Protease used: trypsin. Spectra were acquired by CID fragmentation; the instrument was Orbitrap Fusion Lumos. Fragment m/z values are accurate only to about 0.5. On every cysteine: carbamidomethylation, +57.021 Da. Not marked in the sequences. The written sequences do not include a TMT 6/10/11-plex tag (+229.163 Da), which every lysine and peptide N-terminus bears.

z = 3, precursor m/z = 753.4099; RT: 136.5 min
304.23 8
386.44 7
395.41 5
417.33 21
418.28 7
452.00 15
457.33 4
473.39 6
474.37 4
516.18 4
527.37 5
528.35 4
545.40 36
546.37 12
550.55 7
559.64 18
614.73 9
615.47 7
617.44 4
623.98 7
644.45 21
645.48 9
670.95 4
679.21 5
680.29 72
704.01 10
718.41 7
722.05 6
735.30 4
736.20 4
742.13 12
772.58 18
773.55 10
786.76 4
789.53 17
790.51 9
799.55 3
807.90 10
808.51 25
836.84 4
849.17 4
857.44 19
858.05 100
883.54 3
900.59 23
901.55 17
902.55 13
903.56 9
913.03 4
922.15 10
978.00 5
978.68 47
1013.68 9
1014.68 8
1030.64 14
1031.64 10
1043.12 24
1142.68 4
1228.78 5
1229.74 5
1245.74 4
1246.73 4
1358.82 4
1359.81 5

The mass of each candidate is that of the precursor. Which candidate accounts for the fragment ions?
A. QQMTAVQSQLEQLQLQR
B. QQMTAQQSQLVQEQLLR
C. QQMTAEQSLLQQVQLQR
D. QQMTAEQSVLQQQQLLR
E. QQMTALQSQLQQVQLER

Answer: E
b and y ions that find a matching peak: 5 for A, 6 for B, 8 for C, 7 for D and 19 for E.

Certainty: very high
Fragment annotation:
y2 304.23
y3 417.33
y4 545.40
y5 644.45
y6 772.58
y7 900.59
y8 1013.68
y10 1228.78
y11^2 679.21
b3 617.44
b4 718.41
b5 789.53
b6^2 452.00
b7 1030.64
b8^2 559.64
b9 1245.74
b10 1358.82
b10^2 680.29
b12^2 807.90
b13^2 857.44
y4-H2O 527.37
y7-NH3 883.54
b8-H2O^2 550.55
y10^2 or b9-H2O^2 614.73
y3 iso1 418.28
y4 iso1 546.37
y5 iso1 645.48
y6 iso1 773.55
b5 iso1 790.51
b7 iso1 1031.64